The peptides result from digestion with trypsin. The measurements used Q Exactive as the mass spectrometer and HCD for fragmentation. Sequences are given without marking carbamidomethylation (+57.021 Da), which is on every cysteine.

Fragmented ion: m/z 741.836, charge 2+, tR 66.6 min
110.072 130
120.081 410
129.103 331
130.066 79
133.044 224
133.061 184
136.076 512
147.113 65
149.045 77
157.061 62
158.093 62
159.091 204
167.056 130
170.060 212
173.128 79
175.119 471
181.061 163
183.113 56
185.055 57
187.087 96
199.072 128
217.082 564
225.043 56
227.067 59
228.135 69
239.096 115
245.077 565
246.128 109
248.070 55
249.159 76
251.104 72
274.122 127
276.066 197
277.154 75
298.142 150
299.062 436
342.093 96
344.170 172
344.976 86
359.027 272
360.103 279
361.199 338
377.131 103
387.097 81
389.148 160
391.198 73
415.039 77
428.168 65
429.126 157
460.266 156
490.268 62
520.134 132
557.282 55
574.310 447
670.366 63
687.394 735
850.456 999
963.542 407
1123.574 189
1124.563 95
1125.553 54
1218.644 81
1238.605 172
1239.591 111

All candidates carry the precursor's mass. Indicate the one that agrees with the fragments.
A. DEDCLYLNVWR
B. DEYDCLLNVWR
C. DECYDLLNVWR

A, peptide DEDCLYLNVWR. Per candidate, the matched b and y ions number 12 for A, 7 for B and 7 for C.

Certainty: 0.99
What each peak is: 133.044 -> immonium C(cam) | 136.076 -> immonium Y | 158.093 -> y1-NH3 | 159.091 -> immonium W | 175.119 -> y1 | 217.082 -> a2 | 227.067 -> b2-H2O | 228.135 -> LN internal | 245.077 -> b2 | 246.128 -> CL-CO internal | 248.070 -> DC-CO internal | 249.159 -> LY-CO internal | 274.122 -> CL internal | 276.066 -> DC internal | 277.154 -> LY internal | 342.093 -> b3-H2O | 344.170 -> y2-NH3 | 360.103 -> b3 | 361.199 -> y2 | 389.148 -> DCL internal | 391.198 -> YLN internal | 460.266 -> y3 | 490.268 -> YLNV internal | 520.134 -> b4 | 557.282 -> y4-NH3 | 574.310 -> y4 | 670.366 -> y5-NH3 | 687.394 -> y5 | 850.456 -> y6 | 963.542 -> y7 | 1123.574 -> y8 | 1238.605 -> y9